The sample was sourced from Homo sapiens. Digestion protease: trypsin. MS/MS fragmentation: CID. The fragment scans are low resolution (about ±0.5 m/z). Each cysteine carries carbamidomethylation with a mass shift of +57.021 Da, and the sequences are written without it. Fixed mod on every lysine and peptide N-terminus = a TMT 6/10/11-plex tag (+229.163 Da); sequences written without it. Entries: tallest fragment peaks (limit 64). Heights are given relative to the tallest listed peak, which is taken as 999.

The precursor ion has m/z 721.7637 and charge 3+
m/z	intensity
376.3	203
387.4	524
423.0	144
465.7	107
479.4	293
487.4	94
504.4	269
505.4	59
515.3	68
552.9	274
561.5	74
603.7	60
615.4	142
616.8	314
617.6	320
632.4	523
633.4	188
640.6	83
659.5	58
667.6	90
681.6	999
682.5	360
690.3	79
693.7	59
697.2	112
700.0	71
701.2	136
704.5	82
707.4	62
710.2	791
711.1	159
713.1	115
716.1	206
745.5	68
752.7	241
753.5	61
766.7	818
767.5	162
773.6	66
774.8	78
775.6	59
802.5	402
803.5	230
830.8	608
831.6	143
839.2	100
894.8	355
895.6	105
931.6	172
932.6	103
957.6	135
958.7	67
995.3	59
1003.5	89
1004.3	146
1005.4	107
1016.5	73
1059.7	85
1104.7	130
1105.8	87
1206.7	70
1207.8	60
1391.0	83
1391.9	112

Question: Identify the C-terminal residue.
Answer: K (lysine).

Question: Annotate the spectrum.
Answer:
mz,ion
681.6,b8 2+
766.7,b10 2+
710.2,b9 2+
830.8,b11 2+
387.4,b3 2+
632.4,y3
802.5,y5
894.8,b12 2+
616.8,b7 2+
479.4,b5 2+
552.9,b6 2+
504.4,y2
803.5,y5 isotope
716.1,prec-H2O 3+
376.3,y1
633.4,y3 isotope
931.6,y6
423.0,b4 2+
615.4,y3-NH3
957.6,b5
1104.7,b6
932.6,y6 isotope
487.4,y2-NH3
1105.8,b6 isotope
1059.7,y7
1391.0,y10
1206.7,y8
958.7,b5 isotope
773.6,b3
1207.8,y8 isotope
505.4,y2 isotope

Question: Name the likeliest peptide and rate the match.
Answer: KADAIFQEGIQQK (99%)

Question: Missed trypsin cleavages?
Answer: The sequence shows 1: after K1.

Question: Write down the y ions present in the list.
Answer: y1, y2, y3, y5, y6, y7, y8 and y10.

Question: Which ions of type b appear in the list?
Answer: b3, b4, b5, b6, b7, b8, b9, b10, b11 and b12.

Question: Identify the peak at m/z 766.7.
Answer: What appears at m/z 766.7 is b10 2+, namely the first 10 residues (KADAIFQEGI), charge 2+.